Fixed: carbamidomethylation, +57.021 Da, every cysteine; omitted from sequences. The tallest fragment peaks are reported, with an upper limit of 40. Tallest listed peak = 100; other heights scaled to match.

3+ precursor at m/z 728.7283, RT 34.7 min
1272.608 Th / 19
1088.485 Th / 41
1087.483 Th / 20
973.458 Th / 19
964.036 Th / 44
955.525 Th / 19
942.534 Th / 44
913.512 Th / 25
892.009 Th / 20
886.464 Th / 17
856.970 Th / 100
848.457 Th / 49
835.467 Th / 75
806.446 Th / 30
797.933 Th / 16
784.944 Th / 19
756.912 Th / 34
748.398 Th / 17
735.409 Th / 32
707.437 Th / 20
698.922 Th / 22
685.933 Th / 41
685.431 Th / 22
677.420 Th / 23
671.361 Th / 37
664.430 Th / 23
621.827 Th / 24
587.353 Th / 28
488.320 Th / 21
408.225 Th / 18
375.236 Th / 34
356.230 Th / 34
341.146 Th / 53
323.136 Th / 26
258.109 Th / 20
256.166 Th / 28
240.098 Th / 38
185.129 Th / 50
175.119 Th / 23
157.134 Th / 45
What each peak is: 856.970 y15^2 | 341.146 b3-18 | 185.129 int LA | 848.457 y15-17^2 | 157.134 int LA-28 | 942.534 b8 | 964.036 y17^2 | 240.098 b2-18 | 671.361 y12^2 | 756.912 y13^2 | 806.446 y14^2 | 587.353 y5 | 913.512 y16^2 | 621.827 y11^2 | 175.119 y1 | 258.109 b2 | 955.525 y17-17^2 | 748.398 y13-17^2 | 886.464 y8 | 797.933 y14-17^2
Suggested sequence: EQTITVK[Carbamyl]VAERPSDEVLAR
How sure: 0.85
Other contenders: other (confidence 0.15)
Modifications: carbamylation on K7 | Calculated mass: 2183.1546 Da | Mass error: +3.9 ppm | Bonds covered: 10 of 18 | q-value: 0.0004 | Species: Candidatus Nitrospira | Order taken from the database: E1-Q2, A9-R11, P12-D14, E15-A18

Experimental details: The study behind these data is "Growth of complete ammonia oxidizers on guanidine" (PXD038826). Sample source (organism): Candidatus Nitrospira inopinata. Proteins were proteolysed with trypsin. MS instrument: Q Exactive HF | fragmentation: HCD.